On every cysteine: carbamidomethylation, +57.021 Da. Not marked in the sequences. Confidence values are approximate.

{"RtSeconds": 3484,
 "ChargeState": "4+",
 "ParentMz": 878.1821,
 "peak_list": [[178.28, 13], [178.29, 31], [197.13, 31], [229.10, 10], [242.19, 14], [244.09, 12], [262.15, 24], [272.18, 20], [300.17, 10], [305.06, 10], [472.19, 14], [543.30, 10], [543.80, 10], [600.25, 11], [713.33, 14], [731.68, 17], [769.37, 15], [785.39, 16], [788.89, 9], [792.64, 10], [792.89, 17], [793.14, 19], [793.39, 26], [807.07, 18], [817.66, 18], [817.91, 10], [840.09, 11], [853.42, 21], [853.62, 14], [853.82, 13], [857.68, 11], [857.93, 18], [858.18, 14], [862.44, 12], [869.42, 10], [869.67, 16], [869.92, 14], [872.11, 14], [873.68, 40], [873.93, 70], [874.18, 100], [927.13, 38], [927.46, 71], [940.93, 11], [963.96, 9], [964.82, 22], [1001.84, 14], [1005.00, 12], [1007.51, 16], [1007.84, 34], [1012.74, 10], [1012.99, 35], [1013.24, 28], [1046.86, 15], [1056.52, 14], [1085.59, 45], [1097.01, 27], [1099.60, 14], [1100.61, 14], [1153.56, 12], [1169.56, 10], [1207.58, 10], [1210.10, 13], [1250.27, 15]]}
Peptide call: ENVM[Oxidation]QLFNVLLGDNHGLDIDTLDKDVAHDSR
Confidence: 90%
Other contenders: none
Modified residues: oxidation on M4; Elemental formula: C149H237N43O53S; Precursor error: +2.9 ppm; Matched intensity: 53%; Backbone bonds with an ion: 11 of 30; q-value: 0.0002
Peaks accounted for: 244.09 -> b2; 262.15 -> y2; 472.19 -> b4-H2O; 600.25 -> b5-H2O; 713.33 -> b6-H2O; 731.68 -> y20 3+; 769.37 -> y21 3+; 792.64 -> y28 4+; 792.89 -> y28 4+ isotope; 793.14 -> y28 4+ 2nd isotope; 793.39 -> y28 4+ 3rd isotope; 807.07 -> y22 3+; 840.09 -> y23 3+; 873.68 -> precursor-H2O 4+; 873.93 -> precursor-NH3 4+; 874.18 -> precursor-NH3 4+ isotope; 927.13 -> y25 3+; 927.46 -> y8; 964.82 -> y26 3+; 1007.51 -> y27 3+; 1007.84 -> y27 3+ isotope; 1056.52 -> y28 3+; 1097.01 -> y20 2+; 1153.56 -> y21 2+; 1169.56 -> b21-NH3 2+; 1210.10 -> y22 2+

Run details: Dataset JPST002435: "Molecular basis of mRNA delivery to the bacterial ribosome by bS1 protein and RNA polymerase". The sample was prepared from Escherichia coli. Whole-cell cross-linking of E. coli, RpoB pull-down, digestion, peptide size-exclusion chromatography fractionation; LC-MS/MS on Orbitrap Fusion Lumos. Experimental condition: fraction: peptide SEC fraction 6. Proteins were digested with trypsin. Instrument = Orbitrap Fusion Lumos; fragmentation = HCD.